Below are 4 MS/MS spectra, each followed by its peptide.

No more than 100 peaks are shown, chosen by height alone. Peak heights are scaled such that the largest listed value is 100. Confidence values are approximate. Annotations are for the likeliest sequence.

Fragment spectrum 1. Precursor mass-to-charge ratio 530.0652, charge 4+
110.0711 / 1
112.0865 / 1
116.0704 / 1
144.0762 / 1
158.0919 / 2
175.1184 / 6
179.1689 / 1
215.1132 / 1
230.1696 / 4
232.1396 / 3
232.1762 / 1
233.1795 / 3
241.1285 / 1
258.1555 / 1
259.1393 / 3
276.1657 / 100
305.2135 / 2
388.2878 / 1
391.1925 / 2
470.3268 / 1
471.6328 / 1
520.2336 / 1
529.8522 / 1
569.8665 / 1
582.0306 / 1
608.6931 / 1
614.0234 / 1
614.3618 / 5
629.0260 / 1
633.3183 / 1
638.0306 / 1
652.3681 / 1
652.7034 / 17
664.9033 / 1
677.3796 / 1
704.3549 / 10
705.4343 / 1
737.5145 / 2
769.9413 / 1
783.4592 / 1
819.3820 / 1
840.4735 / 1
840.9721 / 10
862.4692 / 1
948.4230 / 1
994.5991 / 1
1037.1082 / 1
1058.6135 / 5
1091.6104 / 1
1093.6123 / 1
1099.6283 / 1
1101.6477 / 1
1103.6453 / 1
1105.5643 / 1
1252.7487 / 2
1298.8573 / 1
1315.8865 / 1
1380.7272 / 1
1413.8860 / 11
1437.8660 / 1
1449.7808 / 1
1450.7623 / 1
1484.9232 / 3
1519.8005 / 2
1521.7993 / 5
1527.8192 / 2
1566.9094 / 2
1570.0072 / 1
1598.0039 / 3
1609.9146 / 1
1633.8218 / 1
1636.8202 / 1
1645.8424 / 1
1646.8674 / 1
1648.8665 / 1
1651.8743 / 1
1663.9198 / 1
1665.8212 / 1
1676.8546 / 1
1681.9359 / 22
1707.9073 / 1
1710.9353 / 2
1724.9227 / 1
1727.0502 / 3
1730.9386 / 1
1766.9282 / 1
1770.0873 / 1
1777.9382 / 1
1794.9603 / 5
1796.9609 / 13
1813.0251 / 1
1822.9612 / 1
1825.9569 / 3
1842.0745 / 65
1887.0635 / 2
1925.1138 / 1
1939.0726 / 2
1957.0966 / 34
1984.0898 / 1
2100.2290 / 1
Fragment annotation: 175.1184 (y1), 276.1657 (y2), 391.1925 (y3), 520.2336 (y4), 633.3183 (y5), 704.3549 (y6), 819.3820 (y7), 948.4230 (y8), 1380.7272 (y9), 737.5145 (b1), 1298.8573 (b3), 1413.8860 (b4), 1484.9232 (b5), 1598.0039 (b6), 1727.0502 (b7), 1842.0745 (b8), 158.0919 (y1-17), 258.1555 (y2-18), 259.1393 (y2-17), 1925.1138 (b9-18), 1570.0072 (a6), 677.3796 (int(K(+304.21)ED)), 112.0865 (imm. R-17), 305.2135 (whole tag)
Matches:
#1 (+304.21)-K(+304.21)K(+304.21)EDALEDTR (99%)
Error: +0.3 ppm; Organism: Mus musculus; Measured neutral mass: 2116.232 Da; Stretches of unproven order: none

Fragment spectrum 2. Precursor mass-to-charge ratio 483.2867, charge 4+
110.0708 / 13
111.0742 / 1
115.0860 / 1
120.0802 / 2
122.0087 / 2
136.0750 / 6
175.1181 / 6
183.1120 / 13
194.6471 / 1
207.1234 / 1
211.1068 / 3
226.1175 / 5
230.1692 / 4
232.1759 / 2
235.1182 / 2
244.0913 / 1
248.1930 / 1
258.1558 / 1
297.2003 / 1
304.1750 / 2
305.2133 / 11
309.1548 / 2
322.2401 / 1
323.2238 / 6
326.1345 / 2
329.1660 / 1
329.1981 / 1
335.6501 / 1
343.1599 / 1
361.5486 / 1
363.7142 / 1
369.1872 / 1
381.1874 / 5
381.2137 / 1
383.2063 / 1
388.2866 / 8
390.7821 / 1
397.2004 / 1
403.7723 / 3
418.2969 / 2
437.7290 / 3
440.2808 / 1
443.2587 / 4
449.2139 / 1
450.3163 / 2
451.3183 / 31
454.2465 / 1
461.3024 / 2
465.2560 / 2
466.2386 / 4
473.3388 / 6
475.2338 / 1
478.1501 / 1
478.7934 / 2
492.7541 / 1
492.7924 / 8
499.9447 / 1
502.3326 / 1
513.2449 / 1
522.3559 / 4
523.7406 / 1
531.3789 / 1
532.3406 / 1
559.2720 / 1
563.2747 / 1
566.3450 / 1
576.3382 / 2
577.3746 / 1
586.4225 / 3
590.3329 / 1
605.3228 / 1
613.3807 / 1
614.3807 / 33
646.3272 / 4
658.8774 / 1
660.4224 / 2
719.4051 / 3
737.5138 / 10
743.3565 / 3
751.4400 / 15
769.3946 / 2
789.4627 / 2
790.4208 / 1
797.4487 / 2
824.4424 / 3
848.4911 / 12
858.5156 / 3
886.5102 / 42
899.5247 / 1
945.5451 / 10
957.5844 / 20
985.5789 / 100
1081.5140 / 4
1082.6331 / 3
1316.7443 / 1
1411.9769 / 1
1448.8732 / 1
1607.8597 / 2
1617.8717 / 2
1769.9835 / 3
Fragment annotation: 451.3183 (y1), 614.3807 (y2), 751.4400 (y3), 848.4911 (y4), 945.5451 (y5), 737.5138 (b1), 886.5102 (b2), 985.5789 (b3), 1082.6331 (b4), 1316.7443 (b6), 658.8774 (b6^2+), 858.5156 (a2), 957.5844 (a3), 207.1234 (int(PH-28)), 235.1182 (int(PH)), 110.0708 (imm. H), 136.0750 (imm. Y), 305.2133 (whole tag), 111.0742 (imm. H iso1)
Matches:
#1 [+304.2071]-K[+304.2071]C[+45.9877]VPPHYK[+304.2071] (90%)
Organism: Mus musculus; Measured neutral mass: 1929.118 Da

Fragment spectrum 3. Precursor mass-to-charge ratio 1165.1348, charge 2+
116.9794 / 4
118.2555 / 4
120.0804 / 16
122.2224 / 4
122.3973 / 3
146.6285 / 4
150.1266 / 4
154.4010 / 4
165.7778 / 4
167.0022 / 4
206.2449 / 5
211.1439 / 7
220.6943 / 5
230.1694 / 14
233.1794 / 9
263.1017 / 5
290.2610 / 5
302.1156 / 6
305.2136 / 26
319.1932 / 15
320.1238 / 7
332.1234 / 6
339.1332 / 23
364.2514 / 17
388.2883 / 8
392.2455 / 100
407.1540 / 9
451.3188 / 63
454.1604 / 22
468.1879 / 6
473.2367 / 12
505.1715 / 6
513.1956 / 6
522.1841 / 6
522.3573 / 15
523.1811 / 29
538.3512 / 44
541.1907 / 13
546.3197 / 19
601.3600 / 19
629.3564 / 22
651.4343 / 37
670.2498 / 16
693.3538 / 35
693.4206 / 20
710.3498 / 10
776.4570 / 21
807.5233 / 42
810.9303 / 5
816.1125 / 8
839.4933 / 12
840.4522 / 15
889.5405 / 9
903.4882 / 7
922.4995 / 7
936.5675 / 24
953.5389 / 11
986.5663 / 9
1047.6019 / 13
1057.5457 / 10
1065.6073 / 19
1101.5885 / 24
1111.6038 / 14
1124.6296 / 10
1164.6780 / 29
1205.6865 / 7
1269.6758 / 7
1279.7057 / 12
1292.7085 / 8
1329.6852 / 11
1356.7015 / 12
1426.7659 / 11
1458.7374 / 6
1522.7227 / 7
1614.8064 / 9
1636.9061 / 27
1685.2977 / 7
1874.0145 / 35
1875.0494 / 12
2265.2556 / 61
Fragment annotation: 451.3188 (y1), 538.3512 (y2), 651.4343 (y3), 807.5233 (y5), 936.5675 (y6), 1065.6073 (y7), 1279.7057 (y9), 1426.7659 (y10), 1636.9061 (y12), 392.2455 (b1), 546.3197 (b3), 693.3538 (b4), 903.4882 (b6), 1047.6019 (y7-18), 1874.0145 (y15-64), 629.3564 (b4-64), 839.4933 (b6-64), 986.5663 (b7-64), 1101.5885 (b8-64), 1458.7374 (b11-64), 364.2514 (a1), 211.1439 (int(PL)), 263.1017 (int(FD)), 302.1156 (int(PGM(+15.99))), 473.2367 (int(PLFD)), 120.0804 (imm. F), 305.2136 (whole tag)
Matches:
#1 (+304.21)-SPGM(+15.99)PLFDVEEGVLSK(+304.21) (99%)
Error: +0.8 ppm; Organism: Mus musculus; Measured neutral mass: 2328.255 Da; Stretches of unproven order: P2-G3, P5-L6, D8-V9, G12-V13

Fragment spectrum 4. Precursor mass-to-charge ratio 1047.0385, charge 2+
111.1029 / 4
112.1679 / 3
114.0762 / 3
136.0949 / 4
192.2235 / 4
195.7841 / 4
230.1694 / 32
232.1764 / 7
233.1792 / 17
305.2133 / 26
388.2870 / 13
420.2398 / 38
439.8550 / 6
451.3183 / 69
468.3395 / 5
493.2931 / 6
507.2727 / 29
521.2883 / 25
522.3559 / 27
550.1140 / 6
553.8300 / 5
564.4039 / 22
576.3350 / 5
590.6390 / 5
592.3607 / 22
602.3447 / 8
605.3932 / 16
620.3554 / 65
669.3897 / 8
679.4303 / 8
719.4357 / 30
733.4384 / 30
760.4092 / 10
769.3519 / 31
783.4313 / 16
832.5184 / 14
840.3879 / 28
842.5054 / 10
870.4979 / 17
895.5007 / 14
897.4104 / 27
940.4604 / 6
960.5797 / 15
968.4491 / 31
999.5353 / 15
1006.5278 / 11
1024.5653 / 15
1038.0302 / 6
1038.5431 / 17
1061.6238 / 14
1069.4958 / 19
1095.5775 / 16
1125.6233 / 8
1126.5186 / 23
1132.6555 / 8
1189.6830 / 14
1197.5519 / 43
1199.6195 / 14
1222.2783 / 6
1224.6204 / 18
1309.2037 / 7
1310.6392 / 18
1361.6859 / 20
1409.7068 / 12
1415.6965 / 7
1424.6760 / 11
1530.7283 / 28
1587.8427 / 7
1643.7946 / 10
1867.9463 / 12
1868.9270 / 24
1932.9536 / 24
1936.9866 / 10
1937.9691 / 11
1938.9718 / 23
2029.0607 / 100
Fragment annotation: 451.3183 (y1), 522.3559 (y2), 669.3897 (y3), 783.4313 (y4), 1024.5653 (y7), 1125.6233 (y8), 420.2398 (b1), 521.2883 (b2), 620.3554 (b3), 769.3519 (b4), 840.3879 (b5), 897.4104 (b6), 968.4491 (b7), 1069.4958 (b8), 1126.5186 (b9), 1197.5519 (b10), 1310.6392 (b11), 1424.6760 (b12), 605.3932 (y3-64), 719.4357 (y4-64), 832.5184 (y5-64), 960.5797 (y7-64), 1061.6238 (y8-64), 1132.6555 (y9-64), 1189.6830 (y10-64), 1409.7068 (y12-64), 602.3447 (b3-18), 493.2931 (a2), 592.3607 (a3), 1038.0302 (precursor-18^2+), 305.2133 (whole tag)
Matches:
#1 [+304.2071]-DTVC[+45.9877]AGATGAINM[+15.9949]AK[+304.2071] (90%)
Organism: Mus musculus; Measured neutral mass: 2092.062 Da

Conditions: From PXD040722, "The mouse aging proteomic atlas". This sample is of Mus musculus origin. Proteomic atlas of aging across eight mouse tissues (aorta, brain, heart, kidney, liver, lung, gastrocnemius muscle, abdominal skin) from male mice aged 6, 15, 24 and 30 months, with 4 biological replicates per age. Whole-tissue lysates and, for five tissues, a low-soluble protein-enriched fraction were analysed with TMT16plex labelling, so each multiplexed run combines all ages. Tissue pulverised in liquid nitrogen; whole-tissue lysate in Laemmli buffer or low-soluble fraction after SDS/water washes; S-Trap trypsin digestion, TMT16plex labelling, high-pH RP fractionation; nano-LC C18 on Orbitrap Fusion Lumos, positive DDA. Peptides were generated by digestion with trypsin. Source instrument: Orbitrap Fusion Lumos.